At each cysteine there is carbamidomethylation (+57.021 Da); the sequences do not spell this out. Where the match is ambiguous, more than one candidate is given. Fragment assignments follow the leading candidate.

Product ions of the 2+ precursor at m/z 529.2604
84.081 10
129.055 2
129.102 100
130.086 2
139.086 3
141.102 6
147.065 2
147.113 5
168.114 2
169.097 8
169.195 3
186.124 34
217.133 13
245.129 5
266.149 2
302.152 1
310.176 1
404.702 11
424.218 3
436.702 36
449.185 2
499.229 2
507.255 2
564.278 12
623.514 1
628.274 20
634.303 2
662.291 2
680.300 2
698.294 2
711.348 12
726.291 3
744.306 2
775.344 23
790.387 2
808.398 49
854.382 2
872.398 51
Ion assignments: 147.113: y1 +K, 310.176: y2 +Y, 424.218: y4 +GG, 628.274: y6 +GM(ox), 775.344: y7 +F, 872.398: y8 +P, 436.702: y8 2+, 186.124: b2 +GK, 634.303: b6, 129.102: y1-H2O, 130.086: y1-NH3, 507.255: y5-CH4SO, 564.278: y6-CH4SO, 711.348: y7-CH4SO, 808.398: y8-CH4SO, 404.702: y8-CH4SO 2+, 168.114: b2-H2O, 169.097: b2-NH3, 266.149: b3-NH3, 217.133: int PF-CO, 245.129: int PF, 302.152: int PFG, 449.185: int PFGM(ox), 84.081: imm. K-NH3
Call: GKPFGM(ox)GGYK - near certain
Mods: oxidation on M6 | Molecular formula: C48H72N12O13S | Monoisotopic mass: 1056.5063 Da | Error: -0.0 ppm | Intensity explained: 92% | Cleavages seen: 6 of 9 | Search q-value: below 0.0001 | From protein: Protein phosphatase 2C homolog 2 (SMACR_06516, A0A8S8ZGC1) | Taxon: Sordaria macrospora | Neutral mass: 1056.506 Da

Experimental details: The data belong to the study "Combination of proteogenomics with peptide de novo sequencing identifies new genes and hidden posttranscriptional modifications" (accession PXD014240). Organism: Sordaria macrospora. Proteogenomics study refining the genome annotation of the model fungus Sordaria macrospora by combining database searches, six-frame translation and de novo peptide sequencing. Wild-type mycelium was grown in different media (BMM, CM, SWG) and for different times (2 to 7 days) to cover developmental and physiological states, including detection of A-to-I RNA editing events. Peptides were generated by digestion with trypsin.